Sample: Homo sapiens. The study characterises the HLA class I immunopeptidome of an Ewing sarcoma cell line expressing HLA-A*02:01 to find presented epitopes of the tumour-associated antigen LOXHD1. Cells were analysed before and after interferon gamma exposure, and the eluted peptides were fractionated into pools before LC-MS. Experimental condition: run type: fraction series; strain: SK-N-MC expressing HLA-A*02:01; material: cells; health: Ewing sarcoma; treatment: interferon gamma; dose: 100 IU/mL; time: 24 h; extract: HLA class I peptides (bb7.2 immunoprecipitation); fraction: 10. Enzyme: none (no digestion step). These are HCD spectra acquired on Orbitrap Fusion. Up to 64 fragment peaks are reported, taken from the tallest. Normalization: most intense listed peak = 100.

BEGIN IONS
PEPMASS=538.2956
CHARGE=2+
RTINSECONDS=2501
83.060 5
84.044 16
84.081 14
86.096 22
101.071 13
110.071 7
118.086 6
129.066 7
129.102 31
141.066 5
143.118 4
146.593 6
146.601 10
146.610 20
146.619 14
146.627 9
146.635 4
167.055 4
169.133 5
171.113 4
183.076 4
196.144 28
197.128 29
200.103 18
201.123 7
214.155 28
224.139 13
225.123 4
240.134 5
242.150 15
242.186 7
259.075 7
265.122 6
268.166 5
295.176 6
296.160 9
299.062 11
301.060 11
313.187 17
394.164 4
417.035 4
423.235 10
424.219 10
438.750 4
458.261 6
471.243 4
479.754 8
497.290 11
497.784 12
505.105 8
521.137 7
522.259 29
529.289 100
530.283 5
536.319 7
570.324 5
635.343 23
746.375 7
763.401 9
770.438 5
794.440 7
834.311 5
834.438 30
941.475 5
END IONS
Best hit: QLAQIKEM[+15.9949]V
Certainty: 0.99
Close rivals: none close
PTMs: oxidation on M8
Formula: C46H82N12O15S
Calculated mass: 1074.5743 Da
Mass error: +2.2 ppm
Explained intensity: 61%
Taxon: Homo sapiens
Interpreted peaks: 529.289 [precursor-H2O++] | 834.438 [y7] | 522.259 [y4] | 214.155 [a2] | 635.343 [y5] | 86.096 [immonium L/I] | 200.103 [int. AQ] | 313.187 [b3] | 84.044 [immonium E-H2O] | 242.150 [b2] | 84.081 [immonium K-NH3] | 101.071 [a1] | 224.139 [b2-H2O] | 423.235 [b4-H2O] | 424.219 [b4-NH3] | 763.401 [y6] | 296.160 [b3-NH3] | 479.754 [b8++] | 201.123 [y2-CH4SO] | 536.319 [b5-H2O] | 746.375 [y6-NH3] | 794.440 [b7-NH3] | 242.186 [int. IK] | 265.122 [y2] | 295.176 [b3-H2O] | 118.086 [y1] | 458.261 [y4-CH4SO] | 770.438 [y7-CH4SO] | 941.475 [b8-NH3] | 225.123 [b2-NH3] | 471.243 [b8-NH3++] | 394.164 [y3]